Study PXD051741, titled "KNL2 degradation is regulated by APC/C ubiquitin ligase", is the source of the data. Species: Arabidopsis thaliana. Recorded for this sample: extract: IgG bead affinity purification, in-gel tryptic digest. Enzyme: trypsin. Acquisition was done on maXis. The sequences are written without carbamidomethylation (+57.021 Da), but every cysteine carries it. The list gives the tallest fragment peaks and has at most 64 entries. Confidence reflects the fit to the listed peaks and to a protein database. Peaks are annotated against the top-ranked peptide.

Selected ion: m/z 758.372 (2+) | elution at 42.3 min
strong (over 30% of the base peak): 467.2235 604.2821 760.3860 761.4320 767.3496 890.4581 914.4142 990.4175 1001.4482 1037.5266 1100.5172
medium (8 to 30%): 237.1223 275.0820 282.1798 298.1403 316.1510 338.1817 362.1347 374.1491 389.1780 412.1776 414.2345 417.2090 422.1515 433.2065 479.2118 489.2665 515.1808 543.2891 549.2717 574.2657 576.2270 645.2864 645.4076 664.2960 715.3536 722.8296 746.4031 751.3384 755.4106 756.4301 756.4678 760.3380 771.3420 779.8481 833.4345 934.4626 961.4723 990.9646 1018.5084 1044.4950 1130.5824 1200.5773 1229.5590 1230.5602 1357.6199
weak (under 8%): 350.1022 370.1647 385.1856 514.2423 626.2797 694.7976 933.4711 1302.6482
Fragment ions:
| m/z | ion |
|---|---|
| 489.2665 | y4 |
| 746.4031 | y7 |
| 833.4345 | y8 |
| 890.4581 | y9 |
| 1037.5266 | y10 |
| 1200.5773 | y11 |
| 316.1510 | b3 |
| 479.2118 | b4 |
| 626.2797 | b5 |
| 298.1403 | b3-H2O |
Top hit: VDTYFGSGTVDNIK
Match confidence: 0.90
Other contenders: none
Theoretical neutral mass: 1514.7253 Da | Cleavages seen: 6 of 13 | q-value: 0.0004 | Measured neutral mass: 1514.729 Da | Order taken from the database: V1-T3, G8-V10, D11-K14